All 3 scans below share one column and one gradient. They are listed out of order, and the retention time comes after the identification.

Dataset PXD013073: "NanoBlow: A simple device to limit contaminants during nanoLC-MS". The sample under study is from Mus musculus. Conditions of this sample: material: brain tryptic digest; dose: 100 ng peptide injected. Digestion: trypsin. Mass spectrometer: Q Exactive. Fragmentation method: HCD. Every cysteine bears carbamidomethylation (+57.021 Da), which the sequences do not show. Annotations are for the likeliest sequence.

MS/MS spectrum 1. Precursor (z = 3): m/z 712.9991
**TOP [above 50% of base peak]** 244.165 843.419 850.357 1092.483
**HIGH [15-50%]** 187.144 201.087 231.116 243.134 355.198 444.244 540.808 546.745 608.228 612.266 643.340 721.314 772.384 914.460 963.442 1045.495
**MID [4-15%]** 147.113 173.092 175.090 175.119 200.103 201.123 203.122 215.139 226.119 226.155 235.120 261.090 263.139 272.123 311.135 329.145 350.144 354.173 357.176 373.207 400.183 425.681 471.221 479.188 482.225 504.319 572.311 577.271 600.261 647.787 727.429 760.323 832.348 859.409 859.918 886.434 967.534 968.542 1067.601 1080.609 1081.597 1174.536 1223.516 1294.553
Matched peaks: y1 (147.113) | y2 (244.165) | y3 (373.207) | y4 (444.244) | y6 (643.340) | y7 (772.384) | y8 (843.419) | y9 (914.460) | y10 (1045.495) | y11 (1174.536) | b2 (235.120) | b3 (350.144) | b4 (479.188) | b5 (608.228) | b6 (721.314) | b7 (850.357) | b7 2+ (425.681) | b8 (963.442) | b8 2+ (482.225) | b9 (1092.483) | b9 2+ (546.745) | b10 (1223.516) | b10 2+ (612.266) | b11 (1294.553) | b11 2+ (647.787) | y2-H2O (226.155) | y3-H2O (355.198) | b7-H2O (832.348) | internal AE-CO (173.092) | internal AQ (200.103) | internal AE (201.087) | internal EL-CO (215.139) | internal EL (243.134) | internal EM (261.090) | internal AAE (272.123) | internal EAQ-H2O (311.135) | internal EAQ (329.145) | internal AEAQ (400.183)
Peptide call: PHDEELEIEMAAEAQAEPK
Match confidence: 99%
RT (min): 60.0

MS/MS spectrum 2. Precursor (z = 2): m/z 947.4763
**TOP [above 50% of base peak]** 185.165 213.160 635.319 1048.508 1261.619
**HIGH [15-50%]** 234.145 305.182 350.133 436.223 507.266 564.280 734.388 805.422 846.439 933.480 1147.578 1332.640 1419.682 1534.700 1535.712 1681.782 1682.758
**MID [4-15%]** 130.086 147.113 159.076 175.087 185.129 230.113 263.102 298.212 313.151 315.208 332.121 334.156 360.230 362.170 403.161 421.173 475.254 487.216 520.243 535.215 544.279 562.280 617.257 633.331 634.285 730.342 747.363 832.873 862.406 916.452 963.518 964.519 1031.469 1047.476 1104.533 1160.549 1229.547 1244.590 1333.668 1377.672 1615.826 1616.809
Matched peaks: y1 (147.113) | y2 (234.145) | y3 (305.182) | y4 (436.223) | y5 (507.266) | y6 (564.280) | y7 (635.319) | y8 (734.388) | y9 (805.422) | y10 (933.480) | y11 (1048.508) | y12 (1147.578) | y13 (1261.619) | y14 (1332.640) | y15 (1419.682) | y16 (1534.700) | y17 (1681.782) | b2 (213.160) | b3 (360.230) | b4 (475.254) | b5 (562.280) | b6 (633.331) | b7 (747.363) | b8 (846.439) | b11 (1160.549) | y1-NH3 (130.086) | y10-NH3 (916.452) | y11-NH3 (1031.469) | y13-NH3 (1244.590) | y17-NH3 2+ (832.873) | b5-H2O (544.279) | b7-NH3 (730.342) | a2 (185.165) | internal SA (159.076) | internal FD (263.102) | internal FDS-H2O (332.121) | internal FDS (350.133) | internal VFD (362.170) | internal FDSA (421.173) | y16 isotope (1535.712)
Peptide call: IVFDSANVDQAVAGAMASK
Match confidence: 99%
RT (min): 78.0

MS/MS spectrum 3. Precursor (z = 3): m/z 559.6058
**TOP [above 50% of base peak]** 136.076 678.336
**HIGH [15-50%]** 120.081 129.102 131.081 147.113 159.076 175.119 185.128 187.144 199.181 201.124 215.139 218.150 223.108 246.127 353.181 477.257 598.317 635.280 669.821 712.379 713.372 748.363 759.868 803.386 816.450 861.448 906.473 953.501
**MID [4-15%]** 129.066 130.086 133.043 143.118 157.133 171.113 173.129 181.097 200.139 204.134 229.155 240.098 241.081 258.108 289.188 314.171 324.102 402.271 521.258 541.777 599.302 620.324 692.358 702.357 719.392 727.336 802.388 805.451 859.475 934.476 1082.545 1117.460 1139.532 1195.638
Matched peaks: y1 (147.113) | y2 (218.150) | y3 (289.188) | y4 (402.271) | y8 (816.450) | y9 (953.501) | y9 2+ (477.257) | y10 (1082.545) | y10 2+ (541.777) | y11 (1195.638) | y11 2+ (598.317) | y12 2+ (678.336) | y13 2+ (759.868) | y14 2+ (803.386) | b2 (159.076) | y1-H2O (129.102) | y1-NH3 (130.086) | y2-H2O (200.139) | y2-NH3 (201.124) | y12-NH3 2+ (669.821) | a2 (131.081) | internal LA-CO (157.133) | internal LA (185.128) | internal ELA (314.171) | internal YC (324.102) | imm. C(cam) (133.043) | imm. Y (136.076)
Peptide call: ASYCIEHGDLELAAK
Match confidence: 99%
RT (min): 50.8